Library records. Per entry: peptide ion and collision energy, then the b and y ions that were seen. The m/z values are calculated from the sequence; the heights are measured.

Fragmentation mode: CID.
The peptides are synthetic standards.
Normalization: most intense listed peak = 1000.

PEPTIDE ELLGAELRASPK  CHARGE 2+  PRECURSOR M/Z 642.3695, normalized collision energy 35
[
243.134|170 <b2>
244.166|330 <y2>
331.198|70 <y3>
336.214|10 <y6^2>
356.218|30 <b3>
400.735|10 <y7^2>
402.235|50 <y4>
413.239|20 <b4>
436.253|30 <y8^2>
464.764|350 <y9^2>
477.274|20 <b9^2>
484.277|40 <b5>
521.306|1000 <y10^2>
558.336|180 <y5>
569.317|90 <b11^2>
577.848|470 <y11^2>
613.319|90 <b6>
671.420|280 <y6>
726.403|30 <b7>
800.462|410 <y7>
871.500|230 <y8>
882.504|100 <b8>
928.521|840 <y9>
953.541|120 <b9>
1040.573|950 <b10>
1041.605|680 <y10>
1137.626|80 <b11>
]

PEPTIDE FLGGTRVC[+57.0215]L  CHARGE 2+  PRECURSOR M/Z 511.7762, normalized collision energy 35
[
261.160|260 <b2>
274.155|20 <y4^2>
292.133|60 <y2>
318.181|30 <b3>
375.203|20 <b4>
381.700|30 <y7^2>
391.201|20 <y3>
438.242|50 <y8^2>
446.229|180 <b8^2>
547.302|30 <y4>
632.352|40 <b6>
648.350|30 <y5>
705.371|50 <y6>
731.420|90 <b7>
762.393|1000 <y7>
875.477|20 <y8>
891.451|20 <b8>
]

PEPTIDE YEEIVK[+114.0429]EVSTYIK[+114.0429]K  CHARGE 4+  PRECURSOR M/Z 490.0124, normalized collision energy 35
[
147.113|50 <y1>
195.129|20 <y2^2>
251.671|120 <y3^2>
256.153|10 <y5^3>
285.164|20 <y6^3>
293.113|410 <b2>
318.187|40 <y7^3>
333.203|220 <y4^2>
361.201|50 <y8^3>
383.727|200 <y5^2>
389.251|1000 <y2>
422.156|240 <b3>
427.243|650 <y6^2>
438.727|110 <b6^2>
441.914|650 <y9^3>
474.937|180 <y10^3>
476.777|510 <y7^2>
502.335|870 <y3>
503.248|370 <b7^2>
512.631|40 <y11^3>
535.240|460 <b4>
541.298|450 <y8^2>
552.782|180 <b8^2>
555.645|120 <y12^3>
596.298|140 <b9^2>
598.660|240 <y13^3>
604.312|120 <b13^3>
634.308|980 <b5>
646.822|260 <b10^2>
662.367|330 <y9^2>
665.398|510 <y4>
711.901|100 <y10^2>
728.354|90 <b11^2>
766.446|160 <y5>
768.443|40 <y11^2>
784.896|80 <b12^2>
832.965|20 <y12^2>
853.478|100 <y6>
876.446|30 <b6>
1005.489|40 <b7>
1104.557|10 <b8>
]

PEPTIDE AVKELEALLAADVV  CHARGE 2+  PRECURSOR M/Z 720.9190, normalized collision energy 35
[
217.155|20 <y2>
299.208|20 <b3>
332.182|80 <y3>
371.211|60 <b7^2>
403.219|90 <y4>
428.250|30 <b4>
474.256|270 <y5>
484.295|30 <b9^2>
519.813|40 <b10^2>
541.334|90 <b5>
555.332|150 <b11^2>
587.340|420 <y6>
612.845|370 <b12^2>
635.866|90 <y12^2>
662.380|1000 <b13^2>
670.377|250 <b6>
685.401|130 <y13^2>
700.424|120 <y7>
741.414|190 <b7>
771.461|110 <y8>
854.498|600 <b8>
900.504|90 <y9>
967.582|850 <b9>
1013.588|10 <y10>
1038.619|350 <b10>
1109.656|380 <b11>
1142.630|50 <y11>
1224.683|150 <b12>
1270.725|20 <y12>
1323.752|20 <b13>
]